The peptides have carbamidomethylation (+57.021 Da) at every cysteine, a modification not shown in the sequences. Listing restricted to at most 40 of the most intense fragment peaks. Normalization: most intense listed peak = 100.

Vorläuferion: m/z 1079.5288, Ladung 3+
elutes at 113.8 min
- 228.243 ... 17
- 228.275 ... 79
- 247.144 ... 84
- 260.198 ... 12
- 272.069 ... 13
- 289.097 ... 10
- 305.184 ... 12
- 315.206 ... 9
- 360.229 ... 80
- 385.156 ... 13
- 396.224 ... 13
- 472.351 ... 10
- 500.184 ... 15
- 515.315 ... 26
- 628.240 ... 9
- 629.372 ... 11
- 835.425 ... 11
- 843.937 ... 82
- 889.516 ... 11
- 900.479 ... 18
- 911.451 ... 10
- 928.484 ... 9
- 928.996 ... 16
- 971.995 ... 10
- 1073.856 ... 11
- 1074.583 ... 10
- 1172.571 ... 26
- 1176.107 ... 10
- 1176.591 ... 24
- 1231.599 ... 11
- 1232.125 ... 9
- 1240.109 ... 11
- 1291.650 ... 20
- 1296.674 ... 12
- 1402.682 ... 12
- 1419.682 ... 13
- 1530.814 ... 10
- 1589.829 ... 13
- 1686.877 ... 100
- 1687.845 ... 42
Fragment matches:
  260.198 y2
  272.069 b2-NH3
  289.097 b2
  385.156 b3-NH3
  472.351 y4
  500.184 b4-NH3
  628.240 b5-NH3
  928.484 y16 2+
  971.995 y17 2+
  1073.856 parent-NH3 3+
  1176.107 y21 2+
  1231.599 y22-NH3 2+
  1240.109 y22 2+
  1296.674 y23 2+
  1530.814 y13
Best match: QCIDQIQGGFFSPNNPDEFRDIADVLLK
Estimated probability: 90%
Runners-up: n/a
Modified residues: only the fixed ones
Formula: C143H218N38O46S
Order taken from the database: Q1-C2, I3-Q5, G8-F11, P13-N15, P16-D24, V25-L26, L27-K28
Looks chimeric with: VFLLPGIQGCGQIFNPLASK, charge 2, m/z 1080.09; its peaks: b2 247.144, y3 305.184, b3 360.229, y8 889.516, y12 1291.650, y16 1686.877

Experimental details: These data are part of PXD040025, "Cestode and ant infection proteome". The sample derives from Temnothorax nylanderi. Proteolysis was carried out with trypsin. Spectra were acquired by HCD fragmentation; the instrument was Q Exactive HF.